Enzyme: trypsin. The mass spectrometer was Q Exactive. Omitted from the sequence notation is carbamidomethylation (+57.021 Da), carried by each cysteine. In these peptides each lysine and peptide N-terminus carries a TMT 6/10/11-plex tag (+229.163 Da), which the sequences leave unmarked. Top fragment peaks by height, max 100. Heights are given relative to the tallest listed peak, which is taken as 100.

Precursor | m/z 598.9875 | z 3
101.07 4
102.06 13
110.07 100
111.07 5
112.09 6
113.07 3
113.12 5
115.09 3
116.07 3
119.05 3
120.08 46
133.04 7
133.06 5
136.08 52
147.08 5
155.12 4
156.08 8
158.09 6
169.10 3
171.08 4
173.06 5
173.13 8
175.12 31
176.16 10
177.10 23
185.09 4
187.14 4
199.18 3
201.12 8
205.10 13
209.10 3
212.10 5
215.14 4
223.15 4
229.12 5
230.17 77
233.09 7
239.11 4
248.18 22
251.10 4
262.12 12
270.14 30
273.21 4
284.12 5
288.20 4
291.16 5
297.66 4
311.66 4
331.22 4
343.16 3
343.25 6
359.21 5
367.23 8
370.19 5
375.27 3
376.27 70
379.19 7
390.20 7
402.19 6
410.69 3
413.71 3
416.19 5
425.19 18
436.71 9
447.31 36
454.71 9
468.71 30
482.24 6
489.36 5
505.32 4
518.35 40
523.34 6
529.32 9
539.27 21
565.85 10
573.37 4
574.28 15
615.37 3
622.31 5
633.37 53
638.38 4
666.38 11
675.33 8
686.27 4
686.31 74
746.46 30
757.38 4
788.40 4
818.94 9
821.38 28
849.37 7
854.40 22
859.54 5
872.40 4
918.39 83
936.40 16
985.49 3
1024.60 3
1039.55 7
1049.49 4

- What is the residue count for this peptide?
  The peptide has 12 residues.

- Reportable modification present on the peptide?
  Modified: yes (oxidation on M4).

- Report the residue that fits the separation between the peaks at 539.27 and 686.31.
  The interval measures 147.04 and matches methionine (M) with oxidation, residue mass 147.04.

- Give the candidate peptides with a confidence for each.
  HGDM(+15.99)YSILDAAK
Probability: 0.99

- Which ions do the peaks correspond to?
  110.07 [H immonium], 918.39 [b6-H2O], 230.17 [cleaved tag], 686.31 [b4], 376.27 [y1], 633.37 [y4], 136.08 [Y immonium], 518.35 [y3], 447.31 [y2], 468.71 [b6++], 270.14 [b3++], 746.46 [y5], 821.38 [a5], 539.27 [b3], 425.19 [b5++], 936.40 [b6], 173.13 [int. SI-CO], 367.23 [b1], 201.12 [int. SI], 233.09 [int. YS-H2O], 849.37 [b5], 229.12 [int. LD], 416.19 [b5-H2O++], 859.54 [y6], 622.31 [b4-CH4SO], 173.06 [int. GD], 872.40 [b6-CH4SO], 1049.49 [b7], 251.10 [int. YS], 985.49 [b7-CH4SO], 615.37 [y4-H2O]